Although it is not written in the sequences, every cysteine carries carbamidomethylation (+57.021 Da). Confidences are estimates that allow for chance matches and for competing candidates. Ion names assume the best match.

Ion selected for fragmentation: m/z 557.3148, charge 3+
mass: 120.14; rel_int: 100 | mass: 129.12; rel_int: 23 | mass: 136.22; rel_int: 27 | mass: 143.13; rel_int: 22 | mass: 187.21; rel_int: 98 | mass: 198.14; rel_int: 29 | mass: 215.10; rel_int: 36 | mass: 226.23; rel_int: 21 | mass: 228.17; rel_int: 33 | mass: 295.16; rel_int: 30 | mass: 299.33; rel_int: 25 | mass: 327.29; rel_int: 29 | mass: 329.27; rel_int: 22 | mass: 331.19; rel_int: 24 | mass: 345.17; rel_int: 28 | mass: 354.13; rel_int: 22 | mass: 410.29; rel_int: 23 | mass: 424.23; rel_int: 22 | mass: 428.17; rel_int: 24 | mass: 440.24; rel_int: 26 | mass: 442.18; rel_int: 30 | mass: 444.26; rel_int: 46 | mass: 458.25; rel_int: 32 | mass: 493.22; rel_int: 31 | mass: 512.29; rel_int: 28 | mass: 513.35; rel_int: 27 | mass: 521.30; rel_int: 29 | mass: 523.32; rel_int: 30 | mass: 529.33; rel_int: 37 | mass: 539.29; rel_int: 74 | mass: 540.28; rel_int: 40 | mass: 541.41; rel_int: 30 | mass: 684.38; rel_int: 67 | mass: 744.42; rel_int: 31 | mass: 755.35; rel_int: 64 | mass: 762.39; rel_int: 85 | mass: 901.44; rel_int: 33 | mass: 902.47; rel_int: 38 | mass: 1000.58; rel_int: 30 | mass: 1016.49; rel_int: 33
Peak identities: 120.14 [immonium F]; 129.12 [y1-18]; 187.21 [a2]; 198.14 [b2-17]; 215.10 [b2]; 331.19 [y3]; 424.23 [b5-18]; 442.18 [b5]; 458.25 [b9(2+)]; 521.30 [y4]; 523.32 [b6-18]; 684.38 [y5]; 755.35 [y6]; 762.39 [b14(2+)]; 902.47 [y7]; 1016.49 [y8]
Proposed peptide: TLGIGVINFAYW[Trp->Kynurenin]LAK - 0.90
Mods: oxidation to kynurenine on W12
Precursor mass error: -0.8 ppm
Share of listed intensity explained: 50%
Cleavages seen: 9 of 14
Neutral mass: 1668.923 Da
Order taken from the database: T1-L2, G3-G5, V6-I7, L13-A14

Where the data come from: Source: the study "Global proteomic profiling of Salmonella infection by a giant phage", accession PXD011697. Sample conditions: organism: Salmonella enterica serovar Typhimurium; material: cells; medium: M9CA medium with glucose. Enzyme used for proteolysis: trypsin. Run on Orbitrap Fusion Lumos. Fragment masses are of low resolution, good to about 0.5 m/z.